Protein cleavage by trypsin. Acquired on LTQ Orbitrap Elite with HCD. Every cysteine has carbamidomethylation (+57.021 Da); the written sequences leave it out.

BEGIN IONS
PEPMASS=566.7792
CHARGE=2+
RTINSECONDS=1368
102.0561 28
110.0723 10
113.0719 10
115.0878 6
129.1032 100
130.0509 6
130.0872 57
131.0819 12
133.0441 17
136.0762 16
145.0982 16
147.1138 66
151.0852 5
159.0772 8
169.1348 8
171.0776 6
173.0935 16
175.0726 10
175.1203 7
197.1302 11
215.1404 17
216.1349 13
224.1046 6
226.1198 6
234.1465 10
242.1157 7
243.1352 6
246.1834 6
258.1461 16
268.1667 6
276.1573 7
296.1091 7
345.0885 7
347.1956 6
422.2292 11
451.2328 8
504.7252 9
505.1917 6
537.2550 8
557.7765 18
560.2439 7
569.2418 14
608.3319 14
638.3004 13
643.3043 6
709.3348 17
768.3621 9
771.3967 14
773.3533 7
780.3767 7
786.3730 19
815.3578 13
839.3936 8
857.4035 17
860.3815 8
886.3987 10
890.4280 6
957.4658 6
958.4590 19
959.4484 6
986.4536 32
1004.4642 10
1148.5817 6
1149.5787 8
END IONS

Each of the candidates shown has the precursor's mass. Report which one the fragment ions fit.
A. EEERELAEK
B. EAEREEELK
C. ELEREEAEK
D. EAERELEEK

Which one? C, ELEREEAEK. b and y ions matched in the spectrum: 6 for A, 2 for B, 8 for C and 4 for D.

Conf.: 98%
Interpreted peaks:
mz,ion
147.1138,y1+ +K
276.1573,y2+ +E
347.1956,y3+ +A
890.4280,y7+
243.1352,b2+ +EL
786.3730,b6+
857.4035,b7+ +A
986.4536,b8+ +E
129.1032,y1-H2O+
130.0872,y1-NH3+
258.1461,y2-H2O+
768.3621,b6-H2O+
839.3936,b7-H2O+
102.0561,a1+
215.1404,a2+
958.4590,a8+
557.7765,parent-H2O++